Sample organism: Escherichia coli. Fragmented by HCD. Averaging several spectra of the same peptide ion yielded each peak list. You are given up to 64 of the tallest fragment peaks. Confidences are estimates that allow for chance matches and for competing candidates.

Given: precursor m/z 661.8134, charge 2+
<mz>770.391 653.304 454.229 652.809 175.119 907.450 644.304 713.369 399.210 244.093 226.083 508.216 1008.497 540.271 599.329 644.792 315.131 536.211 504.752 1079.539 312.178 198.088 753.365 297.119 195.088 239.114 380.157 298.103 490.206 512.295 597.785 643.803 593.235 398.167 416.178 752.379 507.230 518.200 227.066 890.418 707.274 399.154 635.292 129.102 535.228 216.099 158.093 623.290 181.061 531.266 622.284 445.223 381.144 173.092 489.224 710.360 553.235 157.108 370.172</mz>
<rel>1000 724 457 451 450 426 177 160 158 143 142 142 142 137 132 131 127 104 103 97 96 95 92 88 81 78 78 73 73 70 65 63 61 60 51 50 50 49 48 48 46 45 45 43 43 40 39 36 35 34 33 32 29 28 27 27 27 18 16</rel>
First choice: QDATHGNSLSHR
Probability correct: 0.99
Share of listed intensity explained: 85%
Species: Escherichia coli
Order taken from the database: none
Fragment annotation: 175.119 [y1]; 312.178 [y2]; 399.210 [y3]; 512.295 [y4]; 599.329 [y5]; 713.369 [y6]; 770.391 [y7]; 907.450 [y8]; 454.229 [y8^2]; 1008.497 [y9]; 504.752 [y9^2]; 1079.539 [y10]; 540.271 [y10^2]; 597.785 [y11^2]; 244.093 [b2]; 315.131 [b3]; 416.178 [b4]; 553.235 [b5]; 157.108 [y1-H2O]; 158.093 [y1-NH3]; 752.379 [y7-H2O]; 753.365 [y7-NH3]; 890.418 [y8-NH3]; 445.223 [y8-H2O^2]; 531.266 [y10-H2O^2]; 226.083 [b2-H2O]; 227.066 [b2-NH3]; 297.119 [b3-H2O]; 298.103 [b3-NH3]; 398.167 [b4-H2O]; 399.154 [b4-NH3]; 535.228 [b5-H2O]; 536.211 [b5-NH3]; 593.235 [b6-NH3]; 707.274 [b7-NH3]; 216.099 [a2]; 652.809 [p-H2O^2]; 653.304 [p-NH3^2]; 173.092 [AT internal]; 195.088 [HG internal]; 239.114 [TH internal]